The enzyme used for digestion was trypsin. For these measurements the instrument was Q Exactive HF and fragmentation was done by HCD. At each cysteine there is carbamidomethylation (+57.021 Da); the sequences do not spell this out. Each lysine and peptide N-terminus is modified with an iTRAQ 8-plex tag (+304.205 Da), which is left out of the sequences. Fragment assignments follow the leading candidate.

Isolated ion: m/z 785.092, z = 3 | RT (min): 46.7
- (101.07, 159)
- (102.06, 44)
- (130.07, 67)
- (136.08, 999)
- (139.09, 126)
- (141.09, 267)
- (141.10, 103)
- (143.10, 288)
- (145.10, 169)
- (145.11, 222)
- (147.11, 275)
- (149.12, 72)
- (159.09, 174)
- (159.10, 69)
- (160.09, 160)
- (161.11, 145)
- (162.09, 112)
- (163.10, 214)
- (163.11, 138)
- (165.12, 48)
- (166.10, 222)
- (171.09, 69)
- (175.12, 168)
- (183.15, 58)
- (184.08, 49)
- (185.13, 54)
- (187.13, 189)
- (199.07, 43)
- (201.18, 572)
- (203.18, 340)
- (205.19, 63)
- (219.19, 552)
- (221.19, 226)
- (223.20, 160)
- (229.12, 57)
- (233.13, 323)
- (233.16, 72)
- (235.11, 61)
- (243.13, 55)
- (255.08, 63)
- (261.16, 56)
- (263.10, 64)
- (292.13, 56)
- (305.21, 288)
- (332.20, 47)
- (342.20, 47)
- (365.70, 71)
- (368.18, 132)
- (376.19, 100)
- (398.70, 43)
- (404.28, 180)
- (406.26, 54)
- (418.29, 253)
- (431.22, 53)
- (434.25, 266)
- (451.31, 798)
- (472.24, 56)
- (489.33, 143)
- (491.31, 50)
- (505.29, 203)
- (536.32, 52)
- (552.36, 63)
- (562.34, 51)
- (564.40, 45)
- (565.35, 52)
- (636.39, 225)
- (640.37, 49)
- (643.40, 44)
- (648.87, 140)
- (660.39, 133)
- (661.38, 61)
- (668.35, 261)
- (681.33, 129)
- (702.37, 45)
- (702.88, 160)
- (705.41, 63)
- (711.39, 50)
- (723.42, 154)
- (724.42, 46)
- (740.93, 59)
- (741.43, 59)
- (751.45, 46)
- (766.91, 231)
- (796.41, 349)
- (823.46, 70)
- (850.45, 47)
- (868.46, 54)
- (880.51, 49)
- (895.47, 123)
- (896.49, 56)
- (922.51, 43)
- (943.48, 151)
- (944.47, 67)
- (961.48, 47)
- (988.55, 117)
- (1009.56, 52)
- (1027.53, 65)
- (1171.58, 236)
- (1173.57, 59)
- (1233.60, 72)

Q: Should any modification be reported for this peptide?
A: No, there is none to report.

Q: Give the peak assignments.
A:
m/z 101.07: Q immonium
m/z 102.06: E immonium
m/z 136.08: Y immonium
m/z 305.21: tag ion
m/z 406.26: a1
m/z 434.25: b1
m/z 451.31: y1
m/z 505.29: b2
m/z 562.34: y2-NH3
m/z 636.39: y3
m/z 668.35: b3
m/z 705.41: y4-H2O
m/z 723.42: y4
m/z 796.41: b4
m/z 922.51: y6
m/z 943.48: b5
m/z 1171.58: b7

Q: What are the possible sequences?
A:
- EAYQFIDFLAQSGQK (almost certain)